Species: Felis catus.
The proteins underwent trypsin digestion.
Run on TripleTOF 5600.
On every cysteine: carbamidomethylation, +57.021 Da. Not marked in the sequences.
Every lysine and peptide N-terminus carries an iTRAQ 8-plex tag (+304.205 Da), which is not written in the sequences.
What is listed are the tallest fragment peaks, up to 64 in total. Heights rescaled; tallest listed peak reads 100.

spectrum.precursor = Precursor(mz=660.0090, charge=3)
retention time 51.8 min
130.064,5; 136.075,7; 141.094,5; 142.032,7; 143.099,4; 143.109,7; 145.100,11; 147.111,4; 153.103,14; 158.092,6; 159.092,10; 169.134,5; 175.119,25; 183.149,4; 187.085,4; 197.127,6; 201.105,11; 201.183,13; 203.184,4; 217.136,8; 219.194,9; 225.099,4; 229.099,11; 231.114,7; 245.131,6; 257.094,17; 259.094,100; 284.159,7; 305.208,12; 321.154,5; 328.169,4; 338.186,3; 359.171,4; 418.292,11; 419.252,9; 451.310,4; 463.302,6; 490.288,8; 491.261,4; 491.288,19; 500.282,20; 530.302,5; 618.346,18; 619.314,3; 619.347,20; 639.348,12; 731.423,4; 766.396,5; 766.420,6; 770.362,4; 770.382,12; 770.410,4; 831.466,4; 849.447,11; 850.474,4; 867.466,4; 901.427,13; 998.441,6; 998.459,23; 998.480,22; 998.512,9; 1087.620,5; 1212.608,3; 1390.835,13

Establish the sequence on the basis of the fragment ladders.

The precursor, m/z 660.0090 with charge state 3+, has neutral mass 1977.005 Da.

Start at 19.018 (water plus a proton) and follow the y series from the C-terminus:
y1 175.119: +156.101 = R
y2 338.186: +163.067 = Y
y ion 639.348: +301.162 = an unread stretch
y ion 770.382: +131.034 = M
y ion 901.427: +131.045 = M
y ion 998.480: +97.053 = P
y ion 1212.608: +214.128 = a mass that would fit L/I + T
From the final y ion to the whole peptide (MH+): 765.40 = an unread stretch

With a proton (1.007) as the starting point, the b ladder from the N-terminus reads:
b1 491.288: +490.281 = W with the terminal +304.21
b2 619.347: +128.059 = Q
b3 766.420: +147.073 = F
b4 867.466: +101.046 = T

Between the cleavages of b 867.466 and y 998.480, by the precursor mass: 113.07 = L/I

Combined: WQFTLPMM[301.162]YR. These steps give only the mass of each gap. Any L could be I.

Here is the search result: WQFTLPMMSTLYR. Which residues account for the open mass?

Gap 301.162 -> STL (301.164)
Whole peptide: calculated 1977.016 Da, measured 1977.005.

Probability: 0.99
Fragment annotation:
175.119,y1
338.186,y2
639.348,y5
770.382,y6
901.427,y7
998.480,y8
1212.608,y10
491.288,b1
619.347,b2
766.420,b3
867.466,b4
158.092,y1-17
321.154,y2-17
849.447,b4-18
463.302,a1
136.075,immonium Y
159.092,immonium W